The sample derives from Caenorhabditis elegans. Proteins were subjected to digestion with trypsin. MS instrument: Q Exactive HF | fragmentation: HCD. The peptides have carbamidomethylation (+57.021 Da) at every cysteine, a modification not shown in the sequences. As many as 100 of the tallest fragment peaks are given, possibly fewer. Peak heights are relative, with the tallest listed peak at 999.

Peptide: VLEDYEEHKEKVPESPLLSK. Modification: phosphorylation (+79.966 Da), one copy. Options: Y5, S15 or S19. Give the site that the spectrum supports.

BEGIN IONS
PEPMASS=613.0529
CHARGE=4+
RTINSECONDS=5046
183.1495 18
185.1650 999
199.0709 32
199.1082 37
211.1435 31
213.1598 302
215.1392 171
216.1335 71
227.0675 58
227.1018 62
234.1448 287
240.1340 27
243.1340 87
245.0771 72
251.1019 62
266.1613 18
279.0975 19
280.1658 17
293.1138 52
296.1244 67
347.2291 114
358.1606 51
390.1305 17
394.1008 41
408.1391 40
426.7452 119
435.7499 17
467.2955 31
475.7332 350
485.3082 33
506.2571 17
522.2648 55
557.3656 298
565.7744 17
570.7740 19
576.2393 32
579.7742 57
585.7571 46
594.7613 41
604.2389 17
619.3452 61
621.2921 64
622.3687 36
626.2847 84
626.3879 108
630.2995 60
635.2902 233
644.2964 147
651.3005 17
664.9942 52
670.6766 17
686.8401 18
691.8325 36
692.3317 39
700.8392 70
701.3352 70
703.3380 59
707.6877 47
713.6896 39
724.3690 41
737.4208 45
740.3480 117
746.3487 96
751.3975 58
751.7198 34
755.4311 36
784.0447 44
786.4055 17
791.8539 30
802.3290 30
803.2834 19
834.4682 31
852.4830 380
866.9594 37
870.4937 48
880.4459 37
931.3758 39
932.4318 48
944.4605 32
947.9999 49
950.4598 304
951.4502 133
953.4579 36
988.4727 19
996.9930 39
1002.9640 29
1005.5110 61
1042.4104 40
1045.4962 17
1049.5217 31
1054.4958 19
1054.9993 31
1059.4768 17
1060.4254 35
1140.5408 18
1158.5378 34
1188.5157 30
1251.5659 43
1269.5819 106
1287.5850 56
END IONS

With the modification at S15, the peptide reads VLEDYEEHKEKVPES[Phospho]PLLSK. On the basis of y2 at 234.1448, y3 at 347.2291 and y5 at 557.3656, the site that fits is S15, not S19. A fit to y8++ at 475.7332, b11++ at 700.8392 and y8 at 950.4598 is obtained with S15 and not with Y5.

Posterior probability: 99%
What each peak is: 234.1448 (y2), 347.2291 (y3), 557.3656 (y5), 724.3690 (y6), 950.4598 (y8), 475.7332 (y8++), 1049.5217 (y9), 786.4055 (y13++), 996.9930 (y16++), 664.9942 (y16+++), 1054.4958 (y17++), 703.3380 (y17+++), 746.3487 (y18+++), 784.0447 (y19+++), 213.1598 (b2), 700.8392 (b11++), 216.1335 (y2-H2O), 626.3879 (y6-H3PO4), 755.4311 (y7-H3PO4), 852.4830 (y8-H3PO4), 426.7452 (y8-H3PO4++), 737.4208 (y13-H3PO4++), 947.9999 (y16-H3PO4++), 988.4727 (y16-NH3++), 1005.5110 (y17-H3PO4++), 1045.4962 (y17-H2O++), 691.8325 (b11-H2O++), 692.3317 (b11-NH3++), 185.1650 (a2), 183.1495 (internal-PL-CO), 199.1082 (internal-PE-CO), 211.1435 (internal-PL), 215.1392 (internal-LE-CO), 227.0675 (internal-ED-H2O), 227.1018 (internal-PE), 243.1340 (internal-LE), 245.0771 (internal-ED), 251.1019 (internal-DY-CO), 266.1613 (internal-HK), 279.0975 (internal-DY), 293.1138 (internal-YE), 358.1606 (internal-LED), 390.1305 (internal-EDY-H2O), 394.1008 (internal-PES[Phospho]), 408.1391 (internal-EDY), 485.3082 (internal-KEKV), 604.2389 (internal-PES[Phospho]PL), 701.3352 (b11++ isotope), 1054.9993 (y17++ isotope)